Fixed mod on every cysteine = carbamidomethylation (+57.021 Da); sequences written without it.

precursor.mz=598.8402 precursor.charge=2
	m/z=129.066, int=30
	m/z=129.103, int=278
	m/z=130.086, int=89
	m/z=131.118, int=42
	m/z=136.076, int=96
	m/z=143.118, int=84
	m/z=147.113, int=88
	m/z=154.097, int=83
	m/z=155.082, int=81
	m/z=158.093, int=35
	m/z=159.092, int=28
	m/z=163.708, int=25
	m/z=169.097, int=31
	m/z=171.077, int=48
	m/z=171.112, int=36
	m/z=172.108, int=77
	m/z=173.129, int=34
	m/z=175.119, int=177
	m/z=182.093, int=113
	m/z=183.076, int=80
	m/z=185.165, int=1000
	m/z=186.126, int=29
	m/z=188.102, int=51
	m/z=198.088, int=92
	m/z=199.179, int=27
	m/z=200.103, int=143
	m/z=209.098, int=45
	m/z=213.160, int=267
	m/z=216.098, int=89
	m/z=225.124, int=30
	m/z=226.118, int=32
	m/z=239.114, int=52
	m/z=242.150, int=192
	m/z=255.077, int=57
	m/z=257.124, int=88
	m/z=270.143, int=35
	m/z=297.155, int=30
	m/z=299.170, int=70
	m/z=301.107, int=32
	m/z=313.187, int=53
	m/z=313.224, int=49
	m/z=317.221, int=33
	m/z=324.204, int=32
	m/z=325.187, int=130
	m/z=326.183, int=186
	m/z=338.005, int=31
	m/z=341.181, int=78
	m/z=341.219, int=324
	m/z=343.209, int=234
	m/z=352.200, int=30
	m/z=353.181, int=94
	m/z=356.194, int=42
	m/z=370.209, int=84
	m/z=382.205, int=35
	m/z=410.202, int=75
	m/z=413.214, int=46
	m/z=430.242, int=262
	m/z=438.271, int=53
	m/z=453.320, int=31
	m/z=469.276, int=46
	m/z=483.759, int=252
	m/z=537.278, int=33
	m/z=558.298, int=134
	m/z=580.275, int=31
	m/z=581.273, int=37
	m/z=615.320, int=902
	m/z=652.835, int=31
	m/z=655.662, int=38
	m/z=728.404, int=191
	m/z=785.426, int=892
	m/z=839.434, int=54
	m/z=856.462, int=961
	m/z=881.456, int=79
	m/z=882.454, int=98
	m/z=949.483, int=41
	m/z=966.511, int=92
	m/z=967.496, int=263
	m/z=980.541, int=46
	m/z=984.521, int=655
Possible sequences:
  VIQAGLGQSPAR (99%)
Mods: none
Elemental formula: C51H89N17O16
Intensity explained: 77%
Specificity: one end was not made by the enzyme
Residues whose order the peaks leave open: V1-I2, P10-A11
Matched peaks:
internal-AG 129.07
internal-GL-28 143.12
y1-17 158.09
internal-PA 169.10
internal-GL 171.11
internal-QA-28 172.11
y1 175.12
a2 185.17
internal-QS-28 188.10
internal-QS-18 198.09
internal-QA 200.10
b2 213.16
internal-QS 216.10
internal-IQ 242.15
internal-QAG 257.12
internal-LGQ 299.17
internal-IQA 313.19
a3 313.22
y3-17 326.18
b3 341.22
y3 343.21
y7-17^2+ 356.19
internal-IQAG 370.21
y4-17 413.21
y4 430.24
b5 469.28
y10-18^2+ 483.76
y5 558.30
y6 615.32
y7 728.40
y8 785.43
y9-17 839.43
y9 856.46
y10-18 966.51
y10-17 967.50
y10 984.52

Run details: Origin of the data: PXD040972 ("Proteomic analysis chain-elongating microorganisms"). The protease here was trypsin. Tandem mass spectra were obtained on Q Exactive by means of HCD fragmentation.